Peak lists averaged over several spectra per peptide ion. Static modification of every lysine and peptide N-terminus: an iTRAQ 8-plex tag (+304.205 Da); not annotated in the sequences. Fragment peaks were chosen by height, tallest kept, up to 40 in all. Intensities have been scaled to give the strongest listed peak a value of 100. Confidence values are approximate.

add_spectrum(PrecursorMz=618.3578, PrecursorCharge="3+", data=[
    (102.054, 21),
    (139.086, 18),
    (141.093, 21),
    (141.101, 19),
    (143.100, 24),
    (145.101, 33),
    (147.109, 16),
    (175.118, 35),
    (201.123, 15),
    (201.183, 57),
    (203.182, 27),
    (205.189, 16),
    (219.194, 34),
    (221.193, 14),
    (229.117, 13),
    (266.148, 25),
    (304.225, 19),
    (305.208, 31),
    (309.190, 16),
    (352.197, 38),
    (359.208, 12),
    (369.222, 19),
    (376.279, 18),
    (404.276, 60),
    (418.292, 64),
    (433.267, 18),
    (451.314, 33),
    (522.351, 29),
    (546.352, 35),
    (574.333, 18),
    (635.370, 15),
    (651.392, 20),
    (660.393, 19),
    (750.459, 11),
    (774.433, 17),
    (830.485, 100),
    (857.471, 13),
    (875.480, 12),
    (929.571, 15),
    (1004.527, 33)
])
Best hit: IQNGGTEVVEAK [secure]
Formula: C66[13C]14H137N21[15N]2O26; Theoretical neutral mass: 1852.0516 Da; Intensity explained: 32%
Labelled peaks: y1 +K at 451.314; y2 +A at 522.351; y3 +E at 651.392; y4 +V at 750.459; b1 +I at 418.292; b2 +Q at 546.352; b3 +N at 660.393; b5 +GG at 774.433; b6 +T at 875.480; b7 +E at 1004.527; b6-H2O at 857.471; imm E at 102.054; intact tag at 305.208

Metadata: Sample: Arabidopsis thaliana. Fragmentation was carried out by HCD.